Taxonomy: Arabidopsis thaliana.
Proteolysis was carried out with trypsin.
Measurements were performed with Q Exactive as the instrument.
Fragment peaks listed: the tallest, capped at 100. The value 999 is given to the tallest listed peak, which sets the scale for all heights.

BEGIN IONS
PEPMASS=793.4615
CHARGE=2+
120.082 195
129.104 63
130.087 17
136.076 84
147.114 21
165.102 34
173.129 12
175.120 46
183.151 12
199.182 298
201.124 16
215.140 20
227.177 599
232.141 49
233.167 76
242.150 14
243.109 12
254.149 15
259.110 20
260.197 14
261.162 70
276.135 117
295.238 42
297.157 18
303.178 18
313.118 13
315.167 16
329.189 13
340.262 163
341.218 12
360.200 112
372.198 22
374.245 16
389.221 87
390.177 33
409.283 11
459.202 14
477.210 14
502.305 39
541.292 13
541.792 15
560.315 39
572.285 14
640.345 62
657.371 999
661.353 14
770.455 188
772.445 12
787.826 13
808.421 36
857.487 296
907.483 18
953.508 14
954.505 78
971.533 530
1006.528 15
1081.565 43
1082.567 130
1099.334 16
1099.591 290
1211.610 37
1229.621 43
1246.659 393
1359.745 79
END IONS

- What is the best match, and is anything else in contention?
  {"LLIFQNSLPSLGAGR": "99%"}

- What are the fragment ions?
  imm F 120.082 | SL-CO internal 173.129 | y1 175.120 | a2 199.182 | SL internal 201.124 | b2 227.177 | y2 232.141 | IF-CO internal 233.167 | LGA internal 242.150 | QN internal 243.109 | IF internal 261.162 | FQ internal 276.135 | NSL-H2O internal 297.157 | y3 303.178 | NSL internal 315.167 | y7++ 329.189 | b3 340.262 | y4 360.200 | LIF internal 374.245 | IFQ internal 389.221 | FQN internal 390.177 | FQNS internal 477.210 | LIFQ internal 502.305 | y11-H2O++ 541.292 | y11-H2O++ M+1 541.792 | y6 560.315 | y7-NH3 640.345 | y7 657.371 | y8 770.455 | y9 857.487 | y10-NH3 954.505 | y10 971.533 | y11-NH3 1082.567 | y11 1099.591 | y12-NH3 1229.621 | y12 1246.659 | y13 1359.745

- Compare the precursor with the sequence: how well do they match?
  m/z (calc) = 793.4567; error = +6.1 ppm.

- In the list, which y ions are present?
  y1, y2, y3, y4, y6, y7, y8, y9, y10, y11, y12 and y13.

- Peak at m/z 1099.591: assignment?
  It is y11 at m/z 1099.591: the last 11 residues (QNSLPSLGAGR), charge 1+.

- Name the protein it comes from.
  Protein transport protein SEC24 A (SEC24A, Q9SFU0), residues 576 to 590 (other genes whose proteins hold it: 1).